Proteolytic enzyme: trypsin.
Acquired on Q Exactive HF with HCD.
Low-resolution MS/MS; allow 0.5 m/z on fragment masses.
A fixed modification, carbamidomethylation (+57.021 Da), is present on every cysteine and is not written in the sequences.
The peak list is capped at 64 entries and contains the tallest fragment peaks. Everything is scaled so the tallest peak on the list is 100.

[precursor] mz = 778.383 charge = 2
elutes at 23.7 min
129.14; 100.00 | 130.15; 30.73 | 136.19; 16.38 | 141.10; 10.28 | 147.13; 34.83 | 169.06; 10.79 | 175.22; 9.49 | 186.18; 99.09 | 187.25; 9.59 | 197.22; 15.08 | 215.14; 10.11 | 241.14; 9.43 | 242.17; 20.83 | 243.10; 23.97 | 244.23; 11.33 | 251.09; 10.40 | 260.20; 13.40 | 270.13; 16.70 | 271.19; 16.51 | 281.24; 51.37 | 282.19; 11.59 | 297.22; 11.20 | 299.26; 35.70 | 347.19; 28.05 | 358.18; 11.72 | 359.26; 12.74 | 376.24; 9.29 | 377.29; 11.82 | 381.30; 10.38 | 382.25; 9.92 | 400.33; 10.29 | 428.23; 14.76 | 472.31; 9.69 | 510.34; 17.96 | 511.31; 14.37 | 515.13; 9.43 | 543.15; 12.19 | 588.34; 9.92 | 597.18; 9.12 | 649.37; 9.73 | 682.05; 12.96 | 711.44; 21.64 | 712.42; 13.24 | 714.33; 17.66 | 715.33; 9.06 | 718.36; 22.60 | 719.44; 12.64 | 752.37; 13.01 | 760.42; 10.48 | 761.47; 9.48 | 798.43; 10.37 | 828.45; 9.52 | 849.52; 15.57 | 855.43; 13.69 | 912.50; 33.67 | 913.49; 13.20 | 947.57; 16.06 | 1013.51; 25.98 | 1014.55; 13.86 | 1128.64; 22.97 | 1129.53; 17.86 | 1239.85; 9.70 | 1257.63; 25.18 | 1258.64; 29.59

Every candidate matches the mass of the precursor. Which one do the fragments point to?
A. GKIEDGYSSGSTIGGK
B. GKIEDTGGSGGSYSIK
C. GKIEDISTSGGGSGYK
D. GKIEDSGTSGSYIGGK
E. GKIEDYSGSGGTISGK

Choice B, GKIEDTGGSGGSYSIK.

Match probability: 0.99
Peak identities:
m/z 129.14: y1-H2O
m/z 136.19: Imm-Y
m/z 147.13: y1
m/z 169.06: b2-NH3
m/z 186.18: b2
m/z 242.17: y2-H2O
m/z 260.20: y2
m/z 281.24: b3-H2O
m/z 299.26: b3
m/z 347.19: y3
m/z 400.33: a4
m/z 428.23: b4 or y9++
m/z 510.34: y4
m/z 711.44: y7
m/z 798.43: y8
m/z 828.45: b9-NH3
m/z 855.43: y9
m/z 912.50: y10
m/z 913.49: y10 isotope
m/z 1013.51: y11
m/z 1014.55: y11 isotope
m/z 1128.64: y12
m/z 1129.53: y12 isotope
m/z 1257.63: y13